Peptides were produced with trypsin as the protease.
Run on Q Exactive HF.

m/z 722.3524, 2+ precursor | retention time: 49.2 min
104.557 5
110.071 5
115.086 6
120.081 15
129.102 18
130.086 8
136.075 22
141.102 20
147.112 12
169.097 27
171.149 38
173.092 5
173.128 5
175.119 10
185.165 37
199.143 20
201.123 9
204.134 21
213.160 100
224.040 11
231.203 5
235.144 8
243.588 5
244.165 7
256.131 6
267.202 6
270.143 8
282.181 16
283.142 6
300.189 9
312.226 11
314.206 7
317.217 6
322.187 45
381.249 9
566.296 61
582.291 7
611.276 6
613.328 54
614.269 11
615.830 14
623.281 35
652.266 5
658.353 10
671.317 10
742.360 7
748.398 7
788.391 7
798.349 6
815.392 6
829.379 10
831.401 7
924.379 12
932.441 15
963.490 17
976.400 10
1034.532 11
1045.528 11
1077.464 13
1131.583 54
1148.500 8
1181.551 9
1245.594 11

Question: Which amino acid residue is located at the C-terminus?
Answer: That is arginine (R).

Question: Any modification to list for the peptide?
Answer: Yes, this peptide carries oxidation on M6.

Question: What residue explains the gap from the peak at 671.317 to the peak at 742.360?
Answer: That is a gap of 71.043, so it matches alanine (A) (residue mass 71.037).

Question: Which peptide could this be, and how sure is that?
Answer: VVPATM[Oxidation]SASFDFR, secure, 99%

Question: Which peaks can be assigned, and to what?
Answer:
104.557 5 n/a
110.071 5 n/a
115.086 6 n/a
120.081 15 Imm-F
129.102 18 n/a
130.086 8 n/a
136.075 22 n/a
141.102 20 n/a
147.112 12 n/a
169.097 27 n/a
171.149 38 a2
173.092 5 n/a
173.128 5 n/a
175.119 10 y1
185.165 37 n/a
199.143 20 b2
201.123 9 n/a
204.134 21 n/a
213.160 100 n/a
224.040 11 n/a
231.203 5 n/a
235.144 8 n/a
243.588 5 n/a
244.165 7 n/a
256.131 6 n/a
267.202 6 n/a
270.143 8 internal PAT
282.181 16 n/a
283.142 6 n/a
300.189 9 n/a
312.226 11 n/a
314.206 7 n/a
317.217 6 n/a
322.187 45 y2
381.249 9 n/a
566.296 61 n/a
582.291 7 n/a
611.276 6 n/a
613.328 54 n/a
614.269 11 y11-H2O++
615.830 14 n/a
623.281 35 y11++
652.266 5 n/a
658.353 10 n/a
671.317 10 y5
742.360 7 y6
748.398 7 n/a
788.391 7 n/a
798.349 6 n/a
815.392 6 n/a
829.379 10 y7
831.401 7 n/a
924.379 12 n/a
932.441 15 n/a
963.490 17 n/a
976.400 10 n/a
1034.532 11 n/a
1045.528 11 n/a
1077.464 13 y9
1131.583 54 n/a
1148.500 8 y10
1181.551 9 y11-CH4SO
1245.594 11 n/a

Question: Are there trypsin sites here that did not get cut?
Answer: No, none.

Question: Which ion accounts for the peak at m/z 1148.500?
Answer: Ion: y10. m/z: 1148.500. Corresponds to the last 10 residues (ATMSASFDFR), charge 1+.

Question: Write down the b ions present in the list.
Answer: b2.